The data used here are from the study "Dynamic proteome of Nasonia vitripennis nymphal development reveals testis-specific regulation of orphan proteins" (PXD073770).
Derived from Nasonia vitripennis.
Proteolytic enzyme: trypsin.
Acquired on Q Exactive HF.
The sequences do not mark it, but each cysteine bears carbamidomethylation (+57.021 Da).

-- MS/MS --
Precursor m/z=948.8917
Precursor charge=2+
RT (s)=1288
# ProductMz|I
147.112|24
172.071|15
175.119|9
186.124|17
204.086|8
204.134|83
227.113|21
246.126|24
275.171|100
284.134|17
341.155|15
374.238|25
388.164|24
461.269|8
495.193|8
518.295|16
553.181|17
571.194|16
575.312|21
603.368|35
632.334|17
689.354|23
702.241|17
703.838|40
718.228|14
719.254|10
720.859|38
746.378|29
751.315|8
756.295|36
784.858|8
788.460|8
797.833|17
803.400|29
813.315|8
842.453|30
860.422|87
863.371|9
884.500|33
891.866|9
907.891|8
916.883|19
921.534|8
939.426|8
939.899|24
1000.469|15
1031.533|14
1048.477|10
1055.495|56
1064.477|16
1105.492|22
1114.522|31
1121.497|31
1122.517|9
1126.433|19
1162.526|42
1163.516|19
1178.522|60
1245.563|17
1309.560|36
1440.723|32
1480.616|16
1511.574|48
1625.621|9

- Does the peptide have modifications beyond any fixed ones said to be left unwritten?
  Yes (oxidation on M13).

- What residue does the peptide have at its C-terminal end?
  The residue is lysine (K).

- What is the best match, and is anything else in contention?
  - GGGMGGGNMGGGM(+15.99)GGGGGGGSVAGK | probable, 95%

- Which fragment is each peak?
  - 147.112: y1
- 204.134: y2
- 275.171: y3
- 374.238: y4
- 461.269: y5
- 518.295: y6
- 575.312: y7
- 632.334: y8
- 689.354: y9
- 746.378: y10
- 803.400: y11
- 860.422: y12
- 1064.477: y14
- 1121.497: y15
- 1178.522: y16
- 1309.560: y17
- 1480.616: y19
- 797.833: y21++
- 891.866: y23++
- 172.071: b3
- 719.254: b9
- 186.124: y2-H2O
- 1114.522: y16-CH4SO
- 1245.563: y17-CH4SO
- 571.194: b8-NH3
- 702.241: b9-NH3
- 916.883: prec-CH4SO++

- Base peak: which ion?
  m/z 275.171, ion y3, the last 3 residues (AGK), charge 1+.

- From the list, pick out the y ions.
  y1, y2, y3, y4, y5, y6, y7, y8, y9, y10, y11, y12, y14, y15, y16, y17, y19, y21 and y23.

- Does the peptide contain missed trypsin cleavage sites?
  No.